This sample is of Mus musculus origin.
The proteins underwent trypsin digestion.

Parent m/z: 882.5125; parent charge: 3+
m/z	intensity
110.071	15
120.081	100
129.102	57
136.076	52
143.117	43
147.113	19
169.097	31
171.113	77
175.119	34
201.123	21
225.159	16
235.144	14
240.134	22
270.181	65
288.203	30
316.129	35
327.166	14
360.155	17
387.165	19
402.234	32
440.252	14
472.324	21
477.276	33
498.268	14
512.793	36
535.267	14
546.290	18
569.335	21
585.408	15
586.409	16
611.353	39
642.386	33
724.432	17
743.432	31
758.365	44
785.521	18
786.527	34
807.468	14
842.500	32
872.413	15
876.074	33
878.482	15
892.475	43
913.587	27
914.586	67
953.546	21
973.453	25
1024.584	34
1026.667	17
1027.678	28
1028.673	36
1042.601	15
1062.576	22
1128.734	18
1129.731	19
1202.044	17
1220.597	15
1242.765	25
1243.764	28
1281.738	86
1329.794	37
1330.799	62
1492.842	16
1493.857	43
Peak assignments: 147.113 [y1 +K], 642.386 [y6], 743.432 [y7 +T], 842.500 [y8 +V], 1042.601 [y10 +SL], 1281.738 [y13 +PAA], 498.268 [b5], 611.353 [b6 +L], 724.432 [b7 +L], 953.546 [b10 +TAG], 1024.584 [b11 +A], 807.468 [b8-18], 129.102 [a1], 240.134 [internal PAA], 327.166 [internal PAAS], 440.252 [internal PAASL]
Best candidate: (+57.02)-VGGINLLTAGALAGVPAASLVTPADVIK (confidence 30%)